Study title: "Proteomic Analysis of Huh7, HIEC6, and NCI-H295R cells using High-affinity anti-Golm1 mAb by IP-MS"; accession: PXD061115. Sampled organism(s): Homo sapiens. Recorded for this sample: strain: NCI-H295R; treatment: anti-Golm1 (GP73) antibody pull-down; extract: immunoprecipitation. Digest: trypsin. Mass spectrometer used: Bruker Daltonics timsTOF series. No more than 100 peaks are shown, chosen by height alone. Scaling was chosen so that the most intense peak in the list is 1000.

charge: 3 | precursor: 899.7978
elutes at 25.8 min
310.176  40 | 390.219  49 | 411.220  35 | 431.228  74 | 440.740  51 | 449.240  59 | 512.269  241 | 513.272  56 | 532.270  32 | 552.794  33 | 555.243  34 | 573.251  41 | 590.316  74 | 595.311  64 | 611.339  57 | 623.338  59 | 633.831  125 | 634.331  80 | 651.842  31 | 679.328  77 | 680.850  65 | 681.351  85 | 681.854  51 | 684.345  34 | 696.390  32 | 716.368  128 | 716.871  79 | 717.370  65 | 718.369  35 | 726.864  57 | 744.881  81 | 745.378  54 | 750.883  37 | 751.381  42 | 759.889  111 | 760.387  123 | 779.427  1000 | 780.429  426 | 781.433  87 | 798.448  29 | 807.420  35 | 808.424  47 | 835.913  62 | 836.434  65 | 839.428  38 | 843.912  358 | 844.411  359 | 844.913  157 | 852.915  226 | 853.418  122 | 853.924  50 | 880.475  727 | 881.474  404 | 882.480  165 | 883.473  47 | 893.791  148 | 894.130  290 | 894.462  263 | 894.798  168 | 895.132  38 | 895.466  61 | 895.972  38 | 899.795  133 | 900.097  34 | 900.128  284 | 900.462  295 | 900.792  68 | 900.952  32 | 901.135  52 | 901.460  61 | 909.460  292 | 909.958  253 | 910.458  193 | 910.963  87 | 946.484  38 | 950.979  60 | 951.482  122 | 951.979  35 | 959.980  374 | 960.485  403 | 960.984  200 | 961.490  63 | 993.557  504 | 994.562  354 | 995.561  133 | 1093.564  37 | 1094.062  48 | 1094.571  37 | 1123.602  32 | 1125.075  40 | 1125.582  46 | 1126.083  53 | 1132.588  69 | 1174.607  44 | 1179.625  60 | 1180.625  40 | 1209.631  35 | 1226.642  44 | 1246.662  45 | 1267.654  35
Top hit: TFTVTEKPEVIDASE[+57.0215]LTPAVTTYK, probability 90%
Elemental formula: C121H193N27O42
Precursor mass error: -3.0 ppm
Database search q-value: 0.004
From protein: Immunoglobulin G-binding protein G (spg, P06654)
Stretches of unproven order: T1-T3, T5-E6, P8-V10, P18-A19, Y23-K24
Fragment ions: y7 = 779.43, y8 = 880.48, y9 = 993.56, y7 M+1 = 780.43, y8 M+1 = 881.47, b17 2+ M+1 = 960.49, b17 2+ = 959.98, b15-H2O 2+ M+1 = 844.41, b15-H2O 2+ = 843.91, y9 M+1 = 994.56, precursor 3+ M+2 = 900.46, b16 2+ = 909.46, precursor-NH3 3+ = 894.13, precursor 3+ M+1 = 900.13, precursor-NH3 3+ M+1 = 894.46, b16 2+ M+1 = 909.96, y4 = 512.27, b15 2+ = 852.92, b17 2+ M+2 = 960.98, b16 2+ M+2 = 910.46, precursor-NH3 3+ M+2 = 894.80, y8 M+2 = 882.48, b15-H2O 2+ M+2 = 844.91, precursor-H2O 3+ = 893.79, precursor 3+ = 899.80, y9 M+2 = 995.56, b13 2+ = 716.37, y11 2+ = 633.83, b14 2+ M+1 = 760.39, b15 2+ M+1 = 853.42, b17-NH3 2+ = 951.48, b14 2+ = 759.89, b16 2+ M+3 = 910.96, y7 M+2 = 781.43, b12 2+ M+1 = 681.35, y11 2+ M+1 = 634.33, b13 2+ M+1 = 716.87, b6 = 679.33, b4-H2O = 431.23, y10 2+ = 590.32, b10 = 1132.59, precursor 3+ M+3 = 900.79, b13 2+ M+2 = 717.37, b12 2+ = 680.85, b17 2+ M+3 = 961.49, y10 = 1179.63, b17-H2O 2+ = 950.98, b4 = 449.24, b11 2+ = 623.34, y13 2+ = 726.86, y5 = 611.34, y4 M+1 = 513.27, y20 2+ M+2 = 1126.08, b12 2+ M+2 = 681.85, y8 2+ = 440.74, b15 2+ M+2 = 853.92, y7 2+ = 390.22, b20 2+ M+1 = 1094.06, y20 2+ M+1 = 1125.58, y21 2+ = 1174.61, b14-NH3 2+ = 751.38, y20 2+ = 1125.08, y10 M+1 = 1180.63, y2 = 310.18, precursor-NH3 3+ M+3 = 895.13, b20 2+ M+2 = 1094.57, b14-H2O 2+ = 750.88, b20 2+ = 1093.56, b17-NH3 2+ M+1 = 951.98, b7 = 807.42, y3 = 411.22, b5-H2O = 532.27